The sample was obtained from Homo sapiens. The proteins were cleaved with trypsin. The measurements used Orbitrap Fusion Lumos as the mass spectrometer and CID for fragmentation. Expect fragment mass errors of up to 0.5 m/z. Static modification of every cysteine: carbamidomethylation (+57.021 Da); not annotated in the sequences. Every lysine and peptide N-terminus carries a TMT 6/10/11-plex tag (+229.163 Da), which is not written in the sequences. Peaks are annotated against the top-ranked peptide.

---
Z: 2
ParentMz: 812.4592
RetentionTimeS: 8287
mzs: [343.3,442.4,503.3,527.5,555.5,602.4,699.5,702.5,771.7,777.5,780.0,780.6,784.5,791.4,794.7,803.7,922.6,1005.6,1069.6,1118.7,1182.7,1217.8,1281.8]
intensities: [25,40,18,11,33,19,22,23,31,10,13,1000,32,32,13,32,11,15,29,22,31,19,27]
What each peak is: [(922.6, "y8+"), (1069.6, "y9+"), (1182.7, "y10+"), (1281.8, "y11+"), (343.3, "b1+"), (442.4, "b2+"), (555.5, "b3+"), (702.5, "b4+"), (527.5, "a3+")]
Leading candidate: LVIFTNQM(ox)SIGR (0.90)
Modified residues: oxidation on M8
Chemical formula: C69[13C]4H123N18[15N]O20S
Taxon: Homo sapiens